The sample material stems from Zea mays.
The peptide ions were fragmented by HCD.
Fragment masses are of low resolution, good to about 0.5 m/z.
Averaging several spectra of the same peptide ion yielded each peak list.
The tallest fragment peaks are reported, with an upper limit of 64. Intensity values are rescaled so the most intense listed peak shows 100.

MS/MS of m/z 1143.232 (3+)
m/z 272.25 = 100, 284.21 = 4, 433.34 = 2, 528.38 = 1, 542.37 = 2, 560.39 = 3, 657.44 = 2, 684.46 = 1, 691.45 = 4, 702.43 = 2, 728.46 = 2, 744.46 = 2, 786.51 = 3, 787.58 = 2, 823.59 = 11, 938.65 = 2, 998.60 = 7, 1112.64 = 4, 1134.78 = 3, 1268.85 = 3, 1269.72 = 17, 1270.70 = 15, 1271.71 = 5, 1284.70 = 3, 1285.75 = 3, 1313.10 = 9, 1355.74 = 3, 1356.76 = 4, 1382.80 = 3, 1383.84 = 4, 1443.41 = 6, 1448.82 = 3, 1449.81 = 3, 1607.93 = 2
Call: LEEATFLAGDNFTIADLSHLPYADHLVSDPR
Probability: 0.60
Could also be: n/a
What each peak is:
y2: 272.25
b6: 691.45
b7-H2O: 786.51
y7: 823.59
y8: 938.65
y11: 1269.72
y11 M+1: 1270.70
y24^2+: 1313.10
y12: 1382.80
y12 M+1: 1383.84